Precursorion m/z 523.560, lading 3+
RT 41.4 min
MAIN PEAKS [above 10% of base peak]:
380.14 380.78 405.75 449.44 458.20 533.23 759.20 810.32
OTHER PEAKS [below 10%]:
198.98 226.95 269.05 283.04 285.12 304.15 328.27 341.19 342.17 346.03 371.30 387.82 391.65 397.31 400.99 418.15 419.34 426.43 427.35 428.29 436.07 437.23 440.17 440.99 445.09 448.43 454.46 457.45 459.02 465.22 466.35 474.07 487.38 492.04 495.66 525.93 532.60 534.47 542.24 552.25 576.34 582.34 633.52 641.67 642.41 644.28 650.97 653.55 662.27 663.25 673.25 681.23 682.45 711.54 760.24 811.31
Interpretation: MHPVSEEPEDNRE, 0.99
Mods: none | Chemical formula: C63H97N19O26S | Calculated mass: 1567.6573 Da | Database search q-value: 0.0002 | Species: Schizosaccharomyces pombe | Measured neutral mass: 1567.658 Da
Peak annotations: 418.15 [y3] | 533.23 [y4] | 662.27 [y5] | 759.20 [y6] | 380.14 [y6^2] | 269.05 [b2] | 465.22 [b4] | 552.25 [b5] | 681.23 [b6] | 810.32 [b7] | 405.75 [b7^2] | 644.28 [y5-H2O] | 760.24 [y6 13C] | 811.31 [b7 13C]

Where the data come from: Source organism: Schizosaccharomyces pombe OY26. Sample conditions: strain: oy26; material: whole cell lysate; extract: in-gel digest with GluC. Enzyme: Glu-C. Run on LTQ Orbitrap Elite, fragmented with CID. Fragment tolerance: 0.5 m/z.